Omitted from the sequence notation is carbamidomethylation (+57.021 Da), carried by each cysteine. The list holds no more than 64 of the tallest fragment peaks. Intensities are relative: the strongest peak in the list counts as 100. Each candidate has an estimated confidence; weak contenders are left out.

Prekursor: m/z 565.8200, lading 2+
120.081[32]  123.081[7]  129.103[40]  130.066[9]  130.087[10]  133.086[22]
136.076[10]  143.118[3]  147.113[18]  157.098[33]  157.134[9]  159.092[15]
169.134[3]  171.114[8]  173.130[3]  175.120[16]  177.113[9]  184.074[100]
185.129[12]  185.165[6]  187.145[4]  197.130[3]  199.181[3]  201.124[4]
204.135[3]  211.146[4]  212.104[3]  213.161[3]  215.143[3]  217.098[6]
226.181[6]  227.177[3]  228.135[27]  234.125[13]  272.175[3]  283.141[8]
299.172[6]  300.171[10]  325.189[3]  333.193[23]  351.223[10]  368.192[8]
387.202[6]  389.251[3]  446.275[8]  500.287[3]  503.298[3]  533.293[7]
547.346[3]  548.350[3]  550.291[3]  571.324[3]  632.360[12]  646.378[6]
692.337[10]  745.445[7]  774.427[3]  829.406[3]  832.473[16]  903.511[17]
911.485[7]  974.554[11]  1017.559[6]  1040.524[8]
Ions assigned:
| m/z | ion |
|---|---|
| 129.10 | a1 |
| 130.09 | y1-NH3 |
| 147.11 | y1 |
| 157.10 | b1 |
| 159.09 | immonium W |
| 228.14 | b2 |
| 299.17 | b3 |
| 333.19 | y2 |
| 368.19 | b4-H2O |
| 387.20 | SLW internal |
| 446.28 | y3 |
| 500.29 | SLWL internal |
| 632.36 | y4 |
| 745.45 | y5 |
| 832.47 | y6 |
| 903.51 | y7 |
| 974.55 | y8 |
Ranked matches:
1) (carb)-LAASLWLWK	0.99
Molecular formula: C56H83N13O12; Mass error: -2.6 ppm; Explained intensity: 39%; Protein: Activity-dependent neuroprotector homeobox protein (ADNP, Q9H2P0); Residues: 789-797; Taxon: Homo sapiens; Order not shown by the fragments: none

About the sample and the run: Species sampled: Homo sapiens. The sample: run type: fraction series; strain: HEK293; material: cells; dose: 250 µg peptide; fraction: 05. Digest: trypsin. Method used for fragmentation: HCD.